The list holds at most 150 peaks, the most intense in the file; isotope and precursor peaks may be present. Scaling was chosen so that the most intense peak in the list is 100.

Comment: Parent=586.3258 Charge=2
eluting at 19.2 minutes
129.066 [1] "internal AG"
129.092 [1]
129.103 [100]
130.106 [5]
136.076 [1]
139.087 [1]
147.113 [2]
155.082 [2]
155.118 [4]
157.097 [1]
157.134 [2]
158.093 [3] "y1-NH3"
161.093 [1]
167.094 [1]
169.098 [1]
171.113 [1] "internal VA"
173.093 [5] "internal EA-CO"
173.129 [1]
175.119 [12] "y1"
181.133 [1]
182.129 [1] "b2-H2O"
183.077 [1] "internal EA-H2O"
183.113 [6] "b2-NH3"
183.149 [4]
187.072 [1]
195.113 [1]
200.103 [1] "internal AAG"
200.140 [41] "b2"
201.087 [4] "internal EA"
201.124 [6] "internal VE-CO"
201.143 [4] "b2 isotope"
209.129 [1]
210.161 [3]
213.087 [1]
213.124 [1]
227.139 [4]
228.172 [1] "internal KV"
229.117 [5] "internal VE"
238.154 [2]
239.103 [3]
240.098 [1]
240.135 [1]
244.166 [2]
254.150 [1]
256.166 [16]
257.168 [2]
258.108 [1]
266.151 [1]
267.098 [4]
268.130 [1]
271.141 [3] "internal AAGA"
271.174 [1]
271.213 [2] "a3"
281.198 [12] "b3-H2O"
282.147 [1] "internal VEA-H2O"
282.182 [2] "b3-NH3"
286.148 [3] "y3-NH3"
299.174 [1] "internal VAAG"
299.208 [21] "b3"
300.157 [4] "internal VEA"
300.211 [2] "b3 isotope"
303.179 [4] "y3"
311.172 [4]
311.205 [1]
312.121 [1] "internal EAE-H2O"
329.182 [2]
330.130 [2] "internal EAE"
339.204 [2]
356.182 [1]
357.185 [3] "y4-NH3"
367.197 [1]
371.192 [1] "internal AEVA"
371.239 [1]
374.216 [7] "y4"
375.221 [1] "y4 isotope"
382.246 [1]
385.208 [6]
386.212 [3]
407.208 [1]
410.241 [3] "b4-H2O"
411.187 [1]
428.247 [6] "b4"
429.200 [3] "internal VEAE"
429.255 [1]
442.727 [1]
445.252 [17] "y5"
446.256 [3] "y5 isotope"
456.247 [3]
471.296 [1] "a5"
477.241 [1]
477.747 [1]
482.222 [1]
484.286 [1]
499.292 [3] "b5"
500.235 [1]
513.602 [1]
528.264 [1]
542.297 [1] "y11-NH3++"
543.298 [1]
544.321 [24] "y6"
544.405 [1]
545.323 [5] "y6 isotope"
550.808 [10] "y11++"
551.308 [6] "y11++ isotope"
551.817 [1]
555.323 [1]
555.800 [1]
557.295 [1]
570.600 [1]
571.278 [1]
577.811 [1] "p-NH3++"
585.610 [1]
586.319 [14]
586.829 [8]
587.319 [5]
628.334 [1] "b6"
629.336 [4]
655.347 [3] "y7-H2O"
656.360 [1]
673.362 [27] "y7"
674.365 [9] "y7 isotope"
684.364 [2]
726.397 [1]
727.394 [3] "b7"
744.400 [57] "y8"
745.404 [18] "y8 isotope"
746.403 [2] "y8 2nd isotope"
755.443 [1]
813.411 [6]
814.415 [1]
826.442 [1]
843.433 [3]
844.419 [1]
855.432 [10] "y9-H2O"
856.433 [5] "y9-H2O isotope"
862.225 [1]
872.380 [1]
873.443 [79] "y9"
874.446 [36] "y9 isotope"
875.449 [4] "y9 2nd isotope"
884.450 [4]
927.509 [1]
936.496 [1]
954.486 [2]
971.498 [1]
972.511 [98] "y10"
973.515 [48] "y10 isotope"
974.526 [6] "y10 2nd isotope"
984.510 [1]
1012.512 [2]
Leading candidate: AKVEAEVAAGAR
Chance of being right: 99%
Also possible: nothing close
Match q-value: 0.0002
Protein match: Periaxin (PRX, Q9BXM0)
Residues: 217-228
Organism: Homo sapiens
Precursor neutral mass: 1170.637 Da

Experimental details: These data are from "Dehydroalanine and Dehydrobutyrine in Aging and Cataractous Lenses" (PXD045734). Sample source (organism): Homo sapiens. The sample: material: lens fiber cells; extract: urea-insoluble fraction. Protease: trypsin. Note that the data were acquired on Q Exactive with HCD fragmentation.